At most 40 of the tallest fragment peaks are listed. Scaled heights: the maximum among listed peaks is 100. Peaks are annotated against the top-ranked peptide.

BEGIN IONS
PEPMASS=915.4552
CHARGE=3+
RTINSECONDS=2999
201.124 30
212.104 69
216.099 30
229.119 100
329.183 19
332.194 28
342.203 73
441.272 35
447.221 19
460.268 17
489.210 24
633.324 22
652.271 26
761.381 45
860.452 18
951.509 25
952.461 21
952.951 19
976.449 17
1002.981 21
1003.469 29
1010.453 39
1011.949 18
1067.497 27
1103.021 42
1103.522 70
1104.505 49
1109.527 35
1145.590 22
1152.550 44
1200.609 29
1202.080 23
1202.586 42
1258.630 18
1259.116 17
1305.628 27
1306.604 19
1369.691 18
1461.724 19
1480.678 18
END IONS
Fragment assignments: 201.12 a2; 216.10 internal-GAS; 229.12 b2; 332.19 y3; 342.20 b3; 441.27 b4; 447.22 y4; 633.32 y6; 761.38 y8; 860.45 y9; 952.46 y19++; 1002.98 y20++; 1067.50 y21++; 1103.02 y22++; 1103.52 y22++ 13C; 1152.55 y23++; 1202.08 y24++; 1202.59 y24++ 13C; 1258.63 y25++
Call: VEIVVAETGWASRGDANEVGASVDNAK
Estimated probability: 0.99
Modifications: none
Theoretical neutral mass: 2743.3413 Da
Intensity explained: 56%
Bond coverage: 12 of 26
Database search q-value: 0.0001
Residues the ladder does not order: V1-E2, G9-E18, G20-A21, S22-V23, N25-K27

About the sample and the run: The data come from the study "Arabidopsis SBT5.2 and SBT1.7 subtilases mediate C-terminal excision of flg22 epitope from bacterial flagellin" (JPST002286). Experimental condition: organism: Arabidopsis thaliana; strain: Columbia; material: submerged culture medium; genotype: wild type; medium: B5 liquid medium with 1% sucrose; extract: Lys-C/trypsin digest. The peptides result from digestion with trypsin. Acquired on Q Exactive with HCD.